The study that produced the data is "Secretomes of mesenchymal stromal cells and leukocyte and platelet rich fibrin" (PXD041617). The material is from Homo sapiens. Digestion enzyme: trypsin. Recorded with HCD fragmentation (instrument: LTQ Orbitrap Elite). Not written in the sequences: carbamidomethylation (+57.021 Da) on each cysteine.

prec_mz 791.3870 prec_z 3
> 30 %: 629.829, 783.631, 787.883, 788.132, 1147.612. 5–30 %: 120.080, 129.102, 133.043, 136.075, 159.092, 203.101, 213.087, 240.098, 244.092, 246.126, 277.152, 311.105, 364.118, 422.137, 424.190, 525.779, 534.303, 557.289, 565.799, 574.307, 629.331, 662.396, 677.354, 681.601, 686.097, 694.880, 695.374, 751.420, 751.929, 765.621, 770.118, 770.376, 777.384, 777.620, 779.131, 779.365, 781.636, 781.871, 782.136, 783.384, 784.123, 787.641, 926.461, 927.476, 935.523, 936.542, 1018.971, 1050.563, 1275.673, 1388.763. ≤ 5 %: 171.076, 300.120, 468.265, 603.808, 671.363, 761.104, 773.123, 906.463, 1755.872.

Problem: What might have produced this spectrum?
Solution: GGETSEM(ox)YLIQPDSSVKPYRV (confidence 0.99)

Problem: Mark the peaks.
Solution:
ion	m/z
Y immonium	136.08
b3	244.09
internal PDS	300.12
internal SEM(ox)	364.12
internal M(ox)YL	424.19
y8 2+	468.27
y9 2+	525.78
y4	534.30
y10-NH3 2+	565.80
y10 2+	574.31
y11-H2O 2+	629.33
y11-NH3 2+	629.83
y5	662.40
y12 2+	694.88
y13 2+	751.42
y15 2+	906.46
y8	935.52
y9	1050.56
y10	1147.61
y11	1275.67
y12	1388.76